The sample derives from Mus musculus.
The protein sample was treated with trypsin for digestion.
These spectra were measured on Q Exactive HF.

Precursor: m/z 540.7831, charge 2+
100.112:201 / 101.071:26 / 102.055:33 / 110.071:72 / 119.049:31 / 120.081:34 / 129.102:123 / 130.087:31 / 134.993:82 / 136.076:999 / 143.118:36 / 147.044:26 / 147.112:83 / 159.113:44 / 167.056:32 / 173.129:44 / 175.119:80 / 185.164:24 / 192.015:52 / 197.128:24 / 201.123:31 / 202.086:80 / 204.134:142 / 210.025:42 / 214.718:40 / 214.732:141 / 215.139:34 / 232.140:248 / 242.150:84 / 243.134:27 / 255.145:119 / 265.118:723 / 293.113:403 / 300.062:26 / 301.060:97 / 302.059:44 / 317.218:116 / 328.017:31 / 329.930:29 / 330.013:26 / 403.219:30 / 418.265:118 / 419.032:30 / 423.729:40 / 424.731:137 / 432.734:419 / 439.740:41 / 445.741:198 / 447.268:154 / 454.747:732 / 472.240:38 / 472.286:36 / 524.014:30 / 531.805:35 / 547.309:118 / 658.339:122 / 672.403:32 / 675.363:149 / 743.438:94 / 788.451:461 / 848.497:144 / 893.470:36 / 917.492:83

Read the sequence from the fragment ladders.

With m/z 540.7831 and charge 2+, the precursor has a neutral mass of 1079.552 Da.

The y series goes from the C-terminus, and its starting value is water plus a proton (19.018):
y1 147.112: +128.094 = K
y2 204.134: +57.022 = G
y3 317.218: +113.084 = L/I
y4 418.265: +101.047 = T
y5 547.309: +129.044 = E
y6 675.363: +128.054 = Q
y7 788.451: +113.088 = L/I
y8 917.492: +129.041 = E
From the last y ion up to MH+: 163.07 = Y

The peptide comes out as YELQETLGK, calculated mass 1079.550 Da. The masses do not tell L from I, so that choice is not read from the ladders.

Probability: 99%
Peak annotations: Imm-Q (101.071), Imm-E (102.055), y1-H2O (129.102), y1-NH3 (130.087), Imm-Y (136.076), y1 (147.112), TL-H2O internal (197.128), y4-NH3²⁺ (201.123), y2 (204.134), TL internal (215.139), LQ internal (242.150), EL internal (243.134), a2 (265.118), b2 (293.113), y3 (317.218), y4 (418.265), LQET internal (472.240), y5 (547.309), y6-NH3 (658.339), y6 (675.363), y7 (788.451), y8 (917.492)